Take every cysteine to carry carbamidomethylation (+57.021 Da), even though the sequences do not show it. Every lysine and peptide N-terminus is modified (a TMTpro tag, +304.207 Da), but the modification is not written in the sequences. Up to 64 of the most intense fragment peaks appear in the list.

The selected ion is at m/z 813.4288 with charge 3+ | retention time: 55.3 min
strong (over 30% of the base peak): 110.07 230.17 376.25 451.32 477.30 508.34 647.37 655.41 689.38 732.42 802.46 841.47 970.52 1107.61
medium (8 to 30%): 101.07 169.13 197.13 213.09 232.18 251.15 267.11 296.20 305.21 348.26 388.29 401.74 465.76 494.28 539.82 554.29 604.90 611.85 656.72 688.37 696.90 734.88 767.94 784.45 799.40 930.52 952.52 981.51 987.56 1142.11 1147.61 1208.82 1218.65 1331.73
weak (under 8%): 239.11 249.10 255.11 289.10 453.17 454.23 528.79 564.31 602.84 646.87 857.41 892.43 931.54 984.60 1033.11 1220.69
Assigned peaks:
y1 +K: 451.32
y2 +G: 508.34
y3 +F: 655.41
y4 +E: 784.45
y5 +G: 841.47
y6 +E: 970.52
y7^2 +H: 554.29
b1 +A: 376.25
b2 +T: 477.30
b4 +PD: 689.38
b5 +I: 802.46
b6 +Q: 930.52
b11^2: 734.88
b12^2 +E: 799.40
b14^2 +GE: 892.43
a1: 348.26
internal PD: 213.09
internal HE-CO: 239.11
internal HE-H2O: 249.10
internal LH: 251.15
internal HE: 267.11
internal GCA: 289.10
internal HEGE: 453.17
internal PDIQ: 454.23
immonium Q: 101.07
immonium H: 110.07
whole tag: 305.21
Leading candidate: ATPDIQGCALHEGEFGK, confident, 99%
PTMs: only the fixed ones | Elemental formula: C94[13C]14H170N24[15N]4O33S | Calculated monoisotopic mass: 2437.2557 Da | Error: +3.6 ppm | Explained intensity: 60% | Bonds covered: 12 of 16 | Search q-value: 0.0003 | Neutral mass: 2437.265 Da | Residues the ladder does not order: P3-D4, G7-L10

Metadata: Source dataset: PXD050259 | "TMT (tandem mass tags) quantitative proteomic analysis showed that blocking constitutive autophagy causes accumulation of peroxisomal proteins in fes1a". Species: Arabidopsis thaliana. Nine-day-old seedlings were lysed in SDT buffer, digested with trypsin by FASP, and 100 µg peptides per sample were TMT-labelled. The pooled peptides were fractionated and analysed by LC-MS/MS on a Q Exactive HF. Sample details: material: seedlings; medium: MS solid medium. The enzyme used for digestion was trypsin. Acquisition details: instrument Q Exactive HF, fragmentation HCD.